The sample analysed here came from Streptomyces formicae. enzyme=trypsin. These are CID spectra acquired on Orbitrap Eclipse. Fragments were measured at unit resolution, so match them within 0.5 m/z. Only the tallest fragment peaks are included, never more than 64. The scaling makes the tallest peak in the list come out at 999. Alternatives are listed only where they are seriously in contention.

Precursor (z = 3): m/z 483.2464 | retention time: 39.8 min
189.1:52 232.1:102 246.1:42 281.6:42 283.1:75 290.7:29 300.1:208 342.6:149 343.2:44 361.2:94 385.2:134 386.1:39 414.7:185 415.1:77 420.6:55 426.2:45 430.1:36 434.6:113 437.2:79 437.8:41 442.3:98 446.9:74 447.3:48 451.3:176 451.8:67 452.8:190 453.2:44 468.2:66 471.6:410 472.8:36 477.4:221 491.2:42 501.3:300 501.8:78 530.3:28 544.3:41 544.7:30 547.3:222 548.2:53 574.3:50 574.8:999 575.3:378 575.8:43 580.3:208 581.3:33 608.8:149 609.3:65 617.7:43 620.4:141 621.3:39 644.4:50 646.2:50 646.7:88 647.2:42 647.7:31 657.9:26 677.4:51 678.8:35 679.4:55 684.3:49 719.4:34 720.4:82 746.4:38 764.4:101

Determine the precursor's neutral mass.
1446.717 Da, found by subtracting 1.00728 from the m/z and multiplying the difference by 3.

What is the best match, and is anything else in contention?
[TMTpro]-SVEGSHWEGR (prob. 0.99)

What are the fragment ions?
232.1 y2
342.6 y5²⁺
361.2 y3
414.7 y7²⁺
442.3 b6-H2O²⁺
451.3 b6²⁺
477.4 p-H2O³⁺
530.3 y4-NH3
544.3 b7²⁺
547.3 y4
548.2 y4 13C
608.8 b8²⁺
620.4 b3
621.3 b3 13C
677.4 b4
684.3 y5
746.4 b5-H2O
764.4 b5

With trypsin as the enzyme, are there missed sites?
No, none.

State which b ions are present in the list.
b3, b4, b5, b6, b7 and b8.

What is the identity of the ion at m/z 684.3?
m/z 684.3 = y5; the last 5 residues (HWEGR), charge 1+.